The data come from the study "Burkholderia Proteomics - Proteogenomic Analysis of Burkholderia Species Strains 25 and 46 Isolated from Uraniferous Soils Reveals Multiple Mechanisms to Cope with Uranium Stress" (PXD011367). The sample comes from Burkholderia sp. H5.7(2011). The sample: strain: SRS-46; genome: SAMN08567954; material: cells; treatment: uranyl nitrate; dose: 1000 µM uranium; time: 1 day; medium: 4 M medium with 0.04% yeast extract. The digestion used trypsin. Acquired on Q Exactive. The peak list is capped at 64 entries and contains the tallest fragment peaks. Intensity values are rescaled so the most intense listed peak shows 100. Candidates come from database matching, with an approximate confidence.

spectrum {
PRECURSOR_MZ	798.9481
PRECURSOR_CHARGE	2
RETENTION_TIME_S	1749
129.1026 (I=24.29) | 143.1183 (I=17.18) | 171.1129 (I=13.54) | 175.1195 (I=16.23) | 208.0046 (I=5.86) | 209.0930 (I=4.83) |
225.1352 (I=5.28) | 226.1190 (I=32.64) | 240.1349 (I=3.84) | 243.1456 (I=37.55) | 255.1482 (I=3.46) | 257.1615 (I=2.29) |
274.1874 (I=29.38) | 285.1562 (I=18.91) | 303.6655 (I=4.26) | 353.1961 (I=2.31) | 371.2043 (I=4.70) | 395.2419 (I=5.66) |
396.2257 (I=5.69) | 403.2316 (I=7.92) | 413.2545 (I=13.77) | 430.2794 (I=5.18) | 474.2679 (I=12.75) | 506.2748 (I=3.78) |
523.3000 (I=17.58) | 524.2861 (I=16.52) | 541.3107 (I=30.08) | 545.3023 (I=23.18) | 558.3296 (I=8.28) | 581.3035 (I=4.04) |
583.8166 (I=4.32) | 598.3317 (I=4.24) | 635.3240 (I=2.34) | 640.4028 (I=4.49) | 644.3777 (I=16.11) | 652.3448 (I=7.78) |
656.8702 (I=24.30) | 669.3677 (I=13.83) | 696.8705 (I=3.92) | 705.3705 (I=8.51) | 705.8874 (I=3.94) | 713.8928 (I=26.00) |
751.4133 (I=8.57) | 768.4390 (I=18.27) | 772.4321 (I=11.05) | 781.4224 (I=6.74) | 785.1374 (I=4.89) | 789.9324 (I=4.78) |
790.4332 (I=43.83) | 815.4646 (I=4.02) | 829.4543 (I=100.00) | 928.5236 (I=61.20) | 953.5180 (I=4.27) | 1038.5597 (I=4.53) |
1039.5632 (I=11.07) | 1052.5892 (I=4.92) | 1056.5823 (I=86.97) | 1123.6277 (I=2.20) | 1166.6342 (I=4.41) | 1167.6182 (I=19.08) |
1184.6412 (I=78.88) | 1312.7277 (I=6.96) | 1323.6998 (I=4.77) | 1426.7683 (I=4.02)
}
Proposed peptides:
1. GINKQQVGQVAAEVR - firm
Modified residues: none | Backbone bonds with an ion: 13 of 14 | Observed mass: 1595.882 Da | Residues the ladder does not order: G1-I2
Fragment assignments: y1 175.1195 | y2 274.1874 | y3 403.2316 | y4 474.2679 | y5 545.3023 | y6 644.3777 | y7 772.4321 | y8 829.4543 | y9 928.5236 | y10 1056.5823 | y11 1184.6412 | y12 1312.7277 | y12^2+ 656.8702 | y13 1426.7683 | y13^2+ 713.8928 | b2 171.1129 | b3 285.1562 | b4 413.2545 | b5 541.3107 | b6 669.3677 | b7 768.4390 | b9 953.5180 | b10 1052.5892 | b11 1123.6277 | b13 1323.6998 | y10-H2O 1038.5597 | y10-NH3 1039.5632 | y11-H2O 1166.6342 | y11-NH3 1167.6182 | y11-H2O^2+ 583.8166 | b4-H2O 395.2419 | b4-NH3 396.2257 | b5-H2O 523.3000 | b5-NH3 524.2861 | b6-NH3 652.3448 | b7-NH3 751.4133 | a2 143.1183 | a3 257.1615 | p-H2O^2+ 789.9324 | p-NH3^2+ 790.4332 | NK internal 243.1456 | NKQ internal 371.2043